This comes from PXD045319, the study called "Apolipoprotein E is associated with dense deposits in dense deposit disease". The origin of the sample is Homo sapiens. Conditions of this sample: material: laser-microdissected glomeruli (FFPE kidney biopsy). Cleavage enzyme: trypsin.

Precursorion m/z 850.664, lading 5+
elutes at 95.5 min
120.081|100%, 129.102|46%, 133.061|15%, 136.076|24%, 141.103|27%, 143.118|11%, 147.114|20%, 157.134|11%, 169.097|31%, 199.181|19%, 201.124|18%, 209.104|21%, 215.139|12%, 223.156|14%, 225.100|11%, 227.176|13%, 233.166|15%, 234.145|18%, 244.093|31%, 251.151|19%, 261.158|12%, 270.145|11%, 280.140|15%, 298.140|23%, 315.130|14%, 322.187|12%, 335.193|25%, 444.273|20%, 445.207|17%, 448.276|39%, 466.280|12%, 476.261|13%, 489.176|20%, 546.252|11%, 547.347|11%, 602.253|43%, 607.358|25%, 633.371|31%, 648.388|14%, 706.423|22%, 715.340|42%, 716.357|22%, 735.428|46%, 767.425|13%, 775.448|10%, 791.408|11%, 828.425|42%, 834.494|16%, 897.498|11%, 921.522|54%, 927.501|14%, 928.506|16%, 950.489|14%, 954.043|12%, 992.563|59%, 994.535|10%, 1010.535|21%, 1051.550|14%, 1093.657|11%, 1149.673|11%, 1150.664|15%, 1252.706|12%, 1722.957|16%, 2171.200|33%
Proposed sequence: LLSHC[Trioxidation]LLVTLAAHLPAEFTPAVHASLDKFLASVSTVLTSK (prob. 0.40)
Measured neutral mass: 4248.284 Da
Labelled peaks:
mz,ion
120.081,Imm-F
129.102,y1-H2O
141.103,int(PA-CO)
147.114,y1
169.097,int(PA)
199.181,a2
201.124,int(LS)
209.104,int(AH)
215.139,int(TL)
223.156,int(HL-CO)
225.100,int(SH)
227.176,b2
233.166,int(FL-CO)
234.145,y2
251.151,int(HL)
261.158,int(FL)
270.145,int(TPA)
280.140,int(AAH)
298.140,int(PAE)
322.187,int(AHL)
335.193,y3
445.207,int(PAEF)
448.276,y4
476.261,int(PAVHA)
489.176,int(LSHC[Trioxidation])
546.252,int(PAEFT)
547.347,y5
602.253,b5
648.388,y6
715.340,b6
735.428,y7
767.425,b14(2+)
828.425,b7
834.494,y8
921.522,y9
927.501,b8
928.506,b8 M+1
992.563,y10
1010.535,b9-H2O
1252.706,y12
2171.200,y21